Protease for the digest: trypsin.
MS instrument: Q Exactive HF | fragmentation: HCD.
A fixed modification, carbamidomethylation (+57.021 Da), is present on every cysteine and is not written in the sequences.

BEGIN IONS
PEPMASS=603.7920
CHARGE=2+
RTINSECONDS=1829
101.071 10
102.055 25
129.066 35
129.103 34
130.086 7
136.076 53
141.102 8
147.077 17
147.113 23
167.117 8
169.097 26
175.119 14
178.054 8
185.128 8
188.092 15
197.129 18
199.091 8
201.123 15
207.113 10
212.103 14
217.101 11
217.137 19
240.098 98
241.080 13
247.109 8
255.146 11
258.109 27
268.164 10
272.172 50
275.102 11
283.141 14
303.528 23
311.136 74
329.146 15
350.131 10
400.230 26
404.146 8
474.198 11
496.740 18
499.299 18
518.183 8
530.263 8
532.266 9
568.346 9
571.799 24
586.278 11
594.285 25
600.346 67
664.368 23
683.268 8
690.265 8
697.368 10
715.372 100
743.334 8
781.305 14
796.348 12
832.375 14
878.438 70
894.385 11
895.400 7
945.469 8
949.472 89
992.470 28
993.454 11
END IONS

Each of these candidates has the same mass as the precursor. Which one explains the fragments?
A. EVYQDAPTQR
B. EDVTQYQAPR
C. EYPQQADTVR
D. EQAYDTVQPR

D, EQAYDTVQPR. Count the b and y ions that match: 1 for A, 2 for B, 1 for C and 10 for D.

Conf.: 0.99
Identified fragments: {"715.372": "y6", "240.098": "b2-H2O", "949.472": "y8", "311.136": "b3-H2O", "878.438": "y7", "600.346": "y5", "136.076": "Y immonium", "272.172": "y2", "258.109": "b2", "400.230": "y3", "102.055": "a1", "499.299": "y4", "201.123": "internal TV", "329.146": "b3", "175.119": "y1", "241.080": "b2-NH3", "255.146": "y2-NH3", "474.198": "b4-H2O", "697.368": "y6-H2O", "101.071": "Q immonium", "530.263": "y9-H2O++"}